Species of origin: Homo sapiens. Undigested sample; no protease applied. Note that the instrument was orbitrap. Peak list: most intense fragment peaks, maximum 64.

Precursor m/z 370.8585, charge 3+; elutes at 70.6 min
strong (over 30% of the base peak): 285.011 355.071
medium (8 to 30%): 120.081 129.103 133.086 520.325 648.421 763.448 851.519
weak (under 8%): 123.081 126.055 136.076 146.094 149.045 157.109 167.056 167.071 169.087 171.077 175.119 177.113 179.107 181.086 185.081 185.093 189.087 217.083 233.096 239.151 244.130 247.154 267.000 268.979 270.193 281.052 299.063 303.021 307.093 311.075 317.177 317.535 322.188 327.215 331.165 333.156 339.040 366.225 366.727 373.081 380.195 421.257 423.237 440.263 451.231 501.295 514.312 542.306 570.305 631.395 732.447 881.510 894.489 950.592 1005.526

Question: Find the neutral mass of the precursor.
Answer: A neutral mass of 1109.554 Da follows from (m/z − 1.00728) × 3.

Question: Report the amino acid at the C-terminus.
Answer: That is phenylalanine (F).

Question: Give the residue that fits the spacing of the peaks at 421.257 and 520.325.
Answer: Observed 99.068, residue mass 99.068, matched to valine (V).

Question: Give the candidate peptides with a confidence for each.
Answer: SEMDKVRVF (confidence 99%)

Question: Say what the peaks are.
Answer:
mz,ion
120.081,imm F
189.087,a2
217.083,b2
421.257,y3
520.325,y4
631.395,y5-NH3
648.421,y5
763.448,y6
894.489,y7
1005.526,y8-H2O

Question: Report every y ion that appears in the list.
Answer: y3, y4, y5, y6 and y7.